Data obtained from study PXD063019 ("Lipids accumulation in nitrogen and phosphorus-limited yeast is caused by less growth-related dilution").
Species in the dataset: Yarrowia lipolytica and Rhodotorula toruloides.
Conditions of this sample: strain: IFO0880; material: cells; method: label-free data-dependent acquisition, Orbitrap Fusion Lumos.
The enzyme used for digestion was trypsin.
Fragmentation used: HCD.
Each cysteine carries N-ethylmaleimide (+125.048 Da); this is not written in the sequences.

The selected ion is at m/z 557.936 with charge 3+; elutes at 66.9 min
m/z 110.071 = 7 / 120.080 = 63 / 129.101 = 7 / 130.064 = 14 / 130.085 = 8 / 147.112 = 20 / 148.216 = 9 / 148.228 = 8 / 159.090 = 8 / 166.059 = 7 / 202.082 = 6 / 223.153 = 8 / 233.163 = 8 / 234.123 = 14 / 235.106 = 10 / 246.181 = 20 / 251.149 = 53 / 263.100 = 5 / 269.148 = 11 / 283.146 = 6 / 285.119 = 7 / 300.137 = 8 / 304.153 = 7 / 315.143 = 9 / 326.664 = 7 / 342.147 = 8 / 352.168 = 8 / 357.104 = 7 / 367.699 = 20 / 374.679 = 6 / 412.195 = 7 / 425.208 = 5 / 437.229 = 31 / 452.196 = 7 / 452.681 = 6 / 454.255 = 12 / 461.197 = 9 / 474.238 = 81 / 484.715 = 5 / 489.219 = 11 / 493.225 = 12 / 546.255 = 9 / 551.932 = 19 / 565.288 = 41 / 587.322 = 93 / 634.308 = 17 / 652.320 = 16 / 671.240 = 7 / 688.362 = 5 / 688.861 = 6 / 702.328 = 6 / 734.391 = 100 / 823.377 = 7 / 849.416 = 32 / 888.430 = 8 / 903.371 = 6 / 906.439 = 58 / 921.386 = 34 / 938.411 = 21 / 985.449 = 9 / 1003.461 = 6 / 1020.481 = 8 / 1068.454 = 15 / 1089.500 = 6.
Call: LHWQSNGDFLCVK
Conf.: 0.99
Other candidates: none
Molecular formula: C76H110N20O21S
Monoisotopic mass: 1670.7875 Da
Cleavages seen: 11 of 12
Source protein: Eukaryotic translation initiation factor 3 subunit B (PRT1, A0A0K3CEB3)
Order not fixed by the main ion series: L1-H2
Peak annotations: 110.071 (H immonium), 120.080 (F immonium), 129.101 (y1-H2O+), 130.085 (y1-NH3+), 147.112 (y1+), 159.090 (W immonium), 202.082 (int(SN)), 223.153 (a2+), 235.106 (int(DF-CO)), 246.181 (y2+), 251.149 (b2+), 263.100 (int(DF)), 283.146 (b4++), 315.143 (int(WQ)), 326.664 (b5++), 342.147 (int(LC)), 367.699 (y5++), 374.679 (b6-H2O++), 412.195 (b7++), 425.208 (y6++), 437.229 (b3+), 461.197 (b8-NH3++), 474.238 (y3+), 489.219 (int(FLC)), 551.932 (precursor-H2O+++), 565.288 (b4+), 587.322 (y4+), 634.308 (b5-H2O+), 652.320 (b5+), 702.328 (y11-H2O++), 734.391 (y5+), 823.377 (b7+), 849.416 (y6+), 888.430 (y7-H2O+), 906.439 (y7+), 921.386 (b8-NH3+), 938.411 (b8+), 1003.461 (y8-NH3+), 1020.481 (y8+), 1068.454 (b9-NH3+), 1089.500 (y9-H2O+)